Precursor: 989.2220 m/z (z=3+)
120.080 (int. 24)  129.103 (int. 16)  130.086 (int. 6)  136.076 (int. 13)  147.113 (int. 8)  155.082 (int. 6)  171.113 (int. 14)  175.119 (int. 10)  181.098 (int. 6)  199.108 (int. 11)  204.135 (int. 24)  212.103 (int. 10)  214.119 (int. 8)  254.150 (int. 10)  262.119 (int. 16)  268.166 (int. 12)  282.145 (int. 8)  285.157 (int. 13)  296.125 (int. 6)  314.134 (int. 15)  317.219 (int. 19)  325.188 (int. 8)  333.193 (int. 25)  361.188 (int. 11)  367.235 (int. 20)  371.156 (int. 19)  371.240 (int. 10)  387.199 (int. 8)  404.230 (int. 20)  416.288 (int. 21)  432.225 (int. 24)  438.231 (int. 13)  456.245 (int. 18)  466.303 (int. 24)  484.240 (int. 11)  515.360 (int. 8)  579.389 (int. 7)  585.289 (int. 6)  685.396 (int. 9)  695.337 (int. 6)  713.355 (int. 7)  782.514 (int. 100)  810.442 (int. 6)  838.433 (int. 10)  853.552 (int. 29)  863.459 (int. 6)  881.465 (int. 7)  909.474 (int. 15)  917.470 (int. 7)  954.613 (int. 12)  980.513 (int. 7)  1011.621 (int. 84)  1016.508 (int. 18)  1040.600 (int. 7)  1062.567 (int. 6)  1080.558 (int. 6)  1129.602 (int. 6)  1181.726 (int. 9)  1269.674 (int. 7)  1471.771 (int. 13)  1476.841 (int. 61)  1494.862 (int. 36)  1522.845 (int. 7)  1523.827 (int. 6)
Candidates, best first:
1. FGGVAPTTS(+27.99)VALGTALPTDGIGTAPGLVVIGK, 55%
2. FGGVAPT(+27.99)TSVALGTALPTDGIGTAPGLVVIGK, 10%
3. FGGVAPTT(+27.99)SVALGTALPTDGIGTAPGLVVIGK, 10%
4. none of these, 25%
Observed mass: 2964.644 Da
Fragment annotation (top candidate): y1 = 147.113; y2 = 204.135; y3 = 317.219; y4 = 416.288; y5 = 515.360; y8 = 782.514; y9 = 853.552; y11 = 1011.621; y13 = 1181.726; y16 = 1494.862; b3 = 262.119; b4 = 361.188; b5 = 432.225; b11 = 1016.508; b16 = 1471.771; y1-H2O = 129.103; y1-NH3 = 130.086; y16-H2O = 1476.841; a4 = 333.193; a5 = 404.230; internal PG = 155.082; internal VA = 171.113; internal PT-H2O = 181.098; internal PT = 199.108; internal GGV = 214.119; internal VAP = 268.166; internal GGVA = 285.157; internal PTD-H2O = 296.125; internal PTD = 314.134; internal GVAP = 325.188; internal PGLV = 367.235; internal PTDG = 371.156; internal PGLVV = 466.303; internal PTDGI = 484.240; internal PGLVVI = 579.389; internal PTTS(+27.99)VA = 585.289; immonium F = 120.080

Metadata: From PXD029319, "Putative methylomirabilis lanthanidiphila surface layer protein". The sample was taken from Candidatus Methylomirabilis lanthanidiphila. Recorded for this sample: material: enriched S-layer patches from bioreactor enrichment culture; medium: nitrite mineral medium with methane; extract: S-layer enrichment (SDS boiling, ultracentrifugation). The sample was digested using trypsin. The data come from Q Exactive.